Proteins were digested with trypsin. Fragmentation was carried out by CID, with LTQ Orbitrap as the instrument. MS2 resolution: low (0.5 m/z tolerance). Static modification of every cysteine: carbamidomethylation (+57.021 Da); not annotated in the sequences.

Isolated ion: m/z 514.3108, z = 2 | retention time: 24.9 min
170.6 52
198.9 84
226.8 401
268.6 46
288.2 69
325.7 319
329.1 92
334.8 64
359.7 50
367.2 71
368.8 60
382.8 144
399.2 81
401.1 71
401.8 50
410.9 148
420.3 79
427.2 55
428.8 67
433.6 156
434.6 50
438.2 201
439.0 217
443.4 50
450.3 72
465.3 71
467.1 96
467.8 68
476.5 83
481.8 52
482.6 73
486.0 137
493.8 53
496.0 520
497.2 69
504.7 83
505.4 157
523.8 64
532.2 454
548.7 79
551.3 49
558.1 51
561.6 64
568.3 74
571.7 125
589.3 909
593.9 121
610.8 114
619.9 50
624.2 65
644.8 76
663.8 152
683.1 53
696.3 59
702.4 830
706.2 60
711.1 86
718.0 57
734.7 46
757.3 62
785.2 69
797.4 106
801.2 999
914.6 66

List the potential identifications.
ILVLGPSGSGK, confident

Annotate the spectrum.
532.2 → y(6)
589.3 → y(7)
702.4 → y(8)
801.2 → y(9)
226.8 → b(2)
439.0 → b(4)
496.0 → b(5)
198.9 → a(2)
505.4 → precursor-H2O^2
497.2 → b(5) M+1

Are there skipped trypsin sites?
Zero.

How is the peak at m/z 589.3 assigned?
m/z 589.3 is labelled y(7), which refers to the last 7 residues (GPSGSGK), charge 1+.

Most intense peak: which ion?
Assignment for m/z 801.2: y(9), i.e. the last 9 residues (VLGPSGSGK), charge 1+.